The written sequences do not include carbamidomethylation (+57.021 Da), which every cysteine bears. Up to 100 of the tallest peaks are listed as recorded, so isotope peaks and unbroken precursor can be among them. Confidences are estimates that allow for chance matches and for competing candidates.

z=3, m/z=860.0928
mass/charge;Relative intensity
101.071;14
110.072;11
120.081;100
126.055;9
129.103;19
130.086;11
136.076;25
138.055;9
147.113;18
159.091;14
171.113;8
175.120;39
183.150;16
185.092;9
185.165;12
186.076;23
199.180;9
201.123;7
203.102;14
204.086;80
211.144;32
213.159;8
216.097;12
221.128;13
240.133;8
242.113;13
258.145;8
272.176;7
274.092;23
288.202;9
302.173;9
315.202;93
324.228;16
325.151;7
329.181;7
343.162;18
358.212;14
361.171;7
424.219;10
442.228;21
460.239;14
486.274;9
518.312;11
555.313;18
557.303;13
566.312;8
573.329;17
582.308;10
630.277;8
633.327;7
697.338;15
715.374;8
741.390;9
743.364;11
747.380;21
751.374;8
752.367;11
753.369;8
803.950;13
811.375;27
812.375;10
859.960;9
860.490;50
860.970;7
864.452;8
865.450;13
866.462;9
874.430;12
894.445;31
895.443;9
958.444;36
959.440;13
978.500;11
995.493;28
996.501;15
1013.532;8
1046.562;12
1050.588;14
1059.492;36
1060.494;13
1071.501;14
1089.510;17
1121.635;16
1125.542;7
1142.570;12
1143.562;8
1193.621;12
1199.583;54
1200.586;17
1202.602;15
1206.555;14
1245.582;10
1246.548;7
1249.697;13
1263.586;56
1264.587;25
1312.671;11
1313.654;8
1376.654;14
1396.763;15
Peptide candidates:
1) TTGTVIWDSQLLGFTFNDM[Oxidation]FIR (almost certain, 99%)
Modifications: oxidation on M19
Elemental formula: C118H176N28O35S
Theoretical neutral mass: 2577.2574 Da
Error: -0.3 ppm
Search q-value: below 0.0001
Protein: Sucrase-isomaltase, intestinal (Mgam, A0A571BF69)
Residues: 1074-1095
Taxon: Mus musculus
Observed mass: 2577.257 Da
Residues the ladder does not order: G3-T4, W7-D8, S9-Q10, M19-F20
Assigned peaks:
101.071 imm Q
120.081 imm F
159.091 imm W
175.120 y1
185.092 b2-H2O
203.102 b2
240.133 int. GTV-H2O
242.113 b3-H2O
258.145 int. GTV
288.202 y2
329.181 int. SQL
343.162 b4-H2O
361.171 b4
442.228 b5-H2O
460.239 b5
555.313 b6-H2O
573.329 b6
582.308 y4
697.338 y5
741.390 b7-H2O
747.380 y6-CH4SO
811.375 y6
812.375 y6 13C
874.430 b8
894.445 y7-CH4SO
895.443 y7-CH4SO 13C
958.444 y7
959.440 y7 13C
995.493 y8-CH4SO
996.501 y8-CH4SO 13C
1059.492 y8
1060.494 y8 13C
1071.501 b10-H2O
1089.510 b10
1199.583 y10-CH4SO
1200.586 y10-CH4SO 13C
1202.602 b11
1206.555 y9
1245.582 y10-H2O
1246.548 y10-NH3
1263.586 y10
1264.587 y10 13C
1312.671 y11-CH4SO
1376.654 y11

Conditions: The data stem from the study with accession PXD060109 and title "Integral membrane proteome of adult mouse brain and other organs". The sample was prepared from Mus musculus. Recorded for this sample: genotype: wild type; material: intestine; extract: integral membrane fraction (carbonate-extracted); time: adult. The digestion used trypsin.